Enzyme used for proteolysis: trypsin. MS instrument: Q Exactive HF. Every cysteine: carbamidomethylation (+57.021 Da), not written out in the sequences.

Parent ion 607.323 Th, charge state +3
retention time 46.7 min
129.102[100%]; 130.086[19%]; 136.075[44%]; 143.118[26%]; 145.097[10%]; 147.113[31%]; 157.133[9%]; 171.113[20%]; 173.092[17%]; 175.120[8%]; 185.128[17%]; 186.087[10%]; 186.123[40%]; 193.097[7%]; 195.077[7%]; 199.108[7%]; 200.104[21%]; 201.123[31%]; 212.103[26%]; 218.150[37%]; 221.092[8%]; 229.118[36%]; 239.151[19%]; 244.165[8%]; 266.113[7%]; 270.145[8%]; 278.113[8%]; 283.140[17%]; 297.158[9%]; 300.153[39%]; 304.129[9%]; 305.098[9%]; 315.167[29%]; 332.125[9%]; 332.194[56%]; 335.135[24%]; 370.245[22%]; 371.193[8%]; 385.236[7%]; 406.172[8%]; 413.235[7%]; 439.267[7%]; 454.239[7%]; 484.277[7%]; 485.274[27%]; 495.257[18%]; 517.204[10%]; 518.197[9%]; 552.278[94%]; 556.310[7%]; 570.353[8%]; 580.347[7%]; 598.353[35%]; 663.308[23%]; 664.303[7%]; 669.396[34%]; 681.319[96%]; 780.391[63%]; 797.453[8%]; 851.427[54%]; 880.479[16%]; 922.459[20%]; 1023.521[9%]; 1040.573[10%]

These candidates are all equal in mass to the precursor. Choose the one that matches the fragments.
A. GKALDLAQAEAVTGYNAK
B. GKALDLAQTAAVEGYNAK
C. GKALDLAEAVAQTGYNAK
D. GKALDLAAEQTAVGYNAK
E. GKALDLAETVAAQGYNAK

Candidate B.

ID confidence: 0.99
Fragment annotation:
y1-H2O	129.102
y1-NH3	130.086
Imm-Y	136.075
int. AV-CO	143.118
int. TA-CO	145.097
y1	147.113
int. AL-CO	157.133
int. AV	171.113
int. TA	173.092
int. AL	185.128
int. NA	186.087
b2	186.123
int. GY-CO	193.097
int. AQ	200.104
y2-NH3	201.123
y2	218.150
int. GY	221.092
int. LD	229.118
b3-H2O	239.151
int. YN	278.113
int. ALD	300.153
y3-NH3	315.167
y3	332.194
int. GYN	335.135
b4	370.245
int. AAVE	371.193
int. GYNA	406.172
b5	485.274
y4	495.257
y5	552.278
b6-H2O	580.347
b6	598.353
y6-H2O	663.308
b7	669.396
y6	681.319
y7	780.391
b8	797.453
y8	851.427
y9	922.459
y10	1023.521
b11	1040.573